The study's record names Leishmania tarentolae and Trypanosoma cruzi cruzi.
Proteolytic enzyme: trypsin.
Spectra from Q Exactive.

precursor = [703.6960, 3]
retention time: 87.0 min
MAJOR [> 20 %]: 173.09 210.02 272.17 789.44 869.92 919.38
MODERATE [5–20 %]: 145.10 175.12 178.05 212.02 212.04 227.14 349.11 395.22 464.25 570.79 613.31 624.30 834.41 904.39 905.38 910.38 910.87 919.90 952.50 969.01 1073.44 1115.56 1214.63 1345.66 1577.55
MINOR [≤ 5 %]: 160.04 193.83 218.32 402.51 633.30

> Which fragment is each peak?
175.12: y1 +R
789.44: y6
395.22: y6++
952.50: y7 +Y
1115.56: y8 +Y
1214.63: y9 +V
834.41: y13++
869.92: y14++ +A
613.31: y15+++ +V
173.09: b2 +TA
145.10: a2

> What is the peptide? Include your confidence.
  TAVVAANHMVYYPKFNQR (0.99)